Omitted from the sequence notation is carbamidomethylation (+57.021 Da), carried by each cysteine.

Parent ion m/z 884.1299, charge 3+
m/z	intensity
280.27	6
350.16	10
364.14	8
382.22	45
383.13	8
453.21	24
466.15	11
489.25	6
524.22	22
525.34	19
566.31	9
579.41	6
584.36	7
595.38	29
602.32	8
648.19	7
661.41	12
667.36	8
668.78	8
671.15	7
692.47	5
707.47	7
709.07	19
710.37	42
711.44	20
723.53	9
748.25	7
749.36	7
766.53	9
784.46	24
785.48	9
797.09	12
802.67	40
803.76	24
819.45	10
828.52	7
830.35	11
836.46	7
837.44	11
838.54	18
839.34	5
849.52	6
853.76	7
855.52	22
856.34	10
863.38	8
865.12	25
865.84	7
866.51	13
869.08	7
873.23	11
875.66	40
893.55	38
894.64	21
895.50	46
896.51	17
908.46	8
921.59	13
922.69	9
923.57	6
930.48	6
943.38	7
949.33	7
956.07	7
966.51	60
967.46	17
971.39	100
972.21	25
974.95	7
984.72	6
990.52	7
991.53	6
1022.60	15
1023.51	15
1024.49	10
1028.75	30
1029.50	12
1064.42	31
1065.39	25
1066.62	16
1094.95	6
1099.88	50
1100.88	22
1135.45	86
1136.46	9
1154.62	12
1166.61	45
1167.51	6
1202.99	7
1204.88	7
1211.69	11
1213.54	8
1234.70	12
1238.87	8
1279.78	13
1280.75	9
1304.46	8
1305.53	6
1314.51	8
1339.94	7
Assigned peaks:
b3-18: 364.14
b3: 382.22
b3 13C: 383.13
b4: 453.21
b5: 524.22
b6: 595.38
y13^2: 709.07
b7: 710.37
b7 13C: 711.44
y14^2: 766.53
y16^2 or y7: 830.35
y19^2: 971.39
y9: 984.72
b10: 991.53
y20^2: 1028.75
y21^2: 1064.42
y22^2: 1099.88
y23^2: 1135.45
b13: 1234.70
b25^2: 1238.87
Likeliest peptide: MIHAAADPAIAGDIAFTPGVVEATRR (0.90)
Modified residues: none; Calculated mass: 2649.3697 Da; Intensity explained: 35%; Bond coverage: 10 of 25; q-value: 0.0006; Taxon: Cutibacterium granulosum; Neutral mass: 2649.368 Da; Order not fixed by the main ion series: M1-H3, P8-I10, A11-G12, I14-T17, P18-R25

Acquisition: The origin of the sample is Cutibacterium granulosum DSM 20700. Digestion of the proteins employed trypsin. Acquired on Orbitrap Fusion Lumos with CID. Fragments were measured at unit resolution, so match them within 0.5 m/z.